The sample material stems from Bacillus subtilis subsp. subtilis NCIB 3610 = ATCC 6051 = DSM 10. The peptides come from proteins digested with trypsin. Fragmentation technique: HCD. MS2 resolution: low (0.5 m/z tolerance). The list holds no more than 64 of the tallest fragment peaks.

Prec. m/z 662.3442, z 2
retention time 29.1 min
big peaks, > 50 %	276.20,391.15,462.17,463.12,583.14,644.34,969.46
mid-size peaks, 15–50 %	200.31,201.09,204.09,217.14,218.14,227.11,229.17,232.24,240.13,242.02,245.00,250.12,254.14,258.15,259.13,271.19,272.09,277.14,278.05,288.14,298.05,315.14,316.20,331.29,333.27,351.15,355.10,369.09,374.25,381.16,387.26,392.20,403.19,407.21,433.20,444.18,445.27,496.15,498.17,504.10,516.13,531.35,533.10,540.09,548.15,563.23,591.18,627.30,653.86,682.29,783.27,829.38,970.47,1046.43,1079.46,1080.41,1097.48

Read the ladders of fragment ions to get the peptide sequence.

For the precursor at m/z 662.3442 in charge state 2+, the neutral mass is 1322.674 Da.

y series | from C-terminus | start H2O + H+ (19.018):
y2 204.09: +185.07 = perhaps A + N, or G + K/Q (order unknown)
y3 333.27: +129.18 = E
y4 496.15: +162.88 = Y
y5 583.14: +86.99 = S
y6 682.29: +99.15 = V
y7 783.27: +100.98 = T
y? 969.46: +186.19 = perhaps W, or A + D, or E + G, or S + V (order unknown)
y? 1097.48: +128.02 = K/Q
MH+ - last y ion: 226.20 = perhaps E + P, or L/I + L/I (order unknown)

b series (read from the N-terminus; start 1.007, a proton):
b2 227.11: +226.10 = perhaps E + P, or L/I + L/I (order unknown)
b3 355.10: +127.99 = K/Q

What the steps support is <gap 226.10>(K/Q)<gap 186.19>TVSYE<gap 185.07>; they leave the rest open.

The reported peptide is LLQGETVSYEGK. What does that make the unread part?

226.10 Da is LL, whose residues add up to 226.168.
186.19 Da is GE, whose residues add up to 186.064.
185.07 Da is GK, whose residues add up to 185.116.
The whole peptide comes to 1322.672 Da, against 1322.674 measured.

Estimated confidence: high, 99%
Peak assignments: {"y2": 204.09, "b2": 227.11, "y3-H2O": 315.14, "y3": 333.27, "b3": 355.10, "y4": 496.15, "y5": 583.14, "y6": 682.29, "y7": 783.27, "y9": 969.46, "y9 M+1": 970.47, "y10-H2O": 1079.46, "y10-NH3": 1080.41, "y10": 1097.48}